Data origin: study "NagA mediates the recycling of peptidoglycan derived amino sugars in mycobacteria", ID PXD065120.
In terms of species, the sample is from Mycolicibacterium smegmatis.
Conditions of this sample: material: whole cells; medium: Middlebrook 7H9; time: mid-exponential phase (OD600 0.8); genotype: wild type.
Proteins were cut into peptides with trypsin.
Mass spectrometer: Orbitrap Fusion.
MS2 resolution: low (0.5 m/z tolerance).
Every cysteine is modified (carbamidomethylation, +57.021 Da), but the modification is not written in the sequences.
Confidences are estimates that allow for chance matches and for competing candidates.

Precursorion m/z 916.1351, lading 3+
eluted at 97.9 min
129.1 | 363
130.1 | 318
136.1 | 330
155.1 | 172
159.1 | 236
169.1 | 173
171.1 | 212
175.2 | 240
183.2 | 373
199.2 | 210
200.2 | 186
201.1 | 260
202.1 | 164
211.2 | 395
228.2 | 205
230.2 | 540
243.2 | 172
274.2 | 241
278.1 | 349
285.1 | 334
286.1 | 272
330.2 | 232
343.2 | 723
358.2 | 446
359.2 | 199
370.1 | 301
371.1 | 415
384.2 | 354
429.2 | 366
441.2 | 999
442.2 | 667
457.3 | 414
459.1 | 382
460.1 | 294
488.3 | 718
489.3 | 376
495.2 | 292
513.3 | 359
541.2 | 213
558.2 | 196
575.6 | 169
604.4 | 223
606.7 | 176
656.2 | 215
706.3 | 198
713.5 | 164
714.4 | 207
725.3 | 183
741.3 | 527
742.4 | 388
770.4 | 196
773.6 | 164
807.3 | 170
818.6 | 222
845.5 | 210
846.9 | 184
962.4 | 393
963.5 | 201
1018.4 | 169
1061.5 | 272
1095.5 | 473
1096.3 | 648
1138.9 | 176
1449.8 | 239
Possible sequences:
1. EGSNAVPLFVFHPAGGSTVVYEPLMK [90%]
Mods: none; Molecular formula: C127H192N30O36S; Matched intensity: 29%; Bond coverage: 5 of 25; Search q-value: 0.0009
Ions assigned: 129.1 is y1-H2O, 136.1 is imm(Y), 159.1 is a2, 169.1 is b2-H2O, 274.2 is b3, 278.1 is y2, 370.1 is b4-H2O, 371.1 is b4-NH3, 441.2 is b5-H2O, 459.1 is b5, 488.3 is y4, 541.2 is b6-NH3, 558.2 is b6, 1061.5 is y9-H2O, 1095.5 is y20²⁺